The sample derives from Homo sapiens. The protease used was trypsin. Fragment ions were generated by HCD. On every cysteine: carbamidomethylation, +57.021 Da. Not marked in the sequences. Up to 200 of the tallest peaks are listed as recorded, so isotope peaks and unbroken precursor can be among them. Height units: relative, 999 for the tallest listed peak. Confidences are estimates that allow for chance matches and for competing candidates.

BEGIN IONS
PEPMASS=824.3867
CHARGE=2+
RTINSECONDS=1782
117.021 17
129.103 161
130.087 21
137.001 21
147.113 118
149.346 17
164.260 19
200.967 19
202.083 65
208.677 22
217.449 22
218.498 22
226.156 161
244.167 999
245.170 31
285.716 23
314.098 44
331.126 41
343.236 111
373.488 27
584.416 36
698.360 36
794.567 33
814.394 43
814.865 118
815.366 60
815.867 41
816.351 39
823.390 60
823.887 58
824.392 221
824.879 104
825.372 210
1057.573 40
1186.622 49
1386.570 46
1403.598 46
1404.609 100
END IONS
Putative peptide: NSEMEN[Deamidated]ENDKIVPK
Match probability: 50%
Also possible: NSEMENEN[Deamidated]DKIVPK (50%)
Neutral mass: 1646.759 Da
Identified fragments (best match):
* 129.103 = y1-H2O+
* 130.087 = y1-NH3+
* 147.113 = y1+
* 202.083 = b2+
* 226.156 = y2-H2O+
* 244.167 = y2+
* 245.170 = y2+ M+1
* 314.098 = b3-NH3+
* 331.126 = b3+
* 343.236 = y3+
* 584.416 = y5+
* 1404.609 = b12+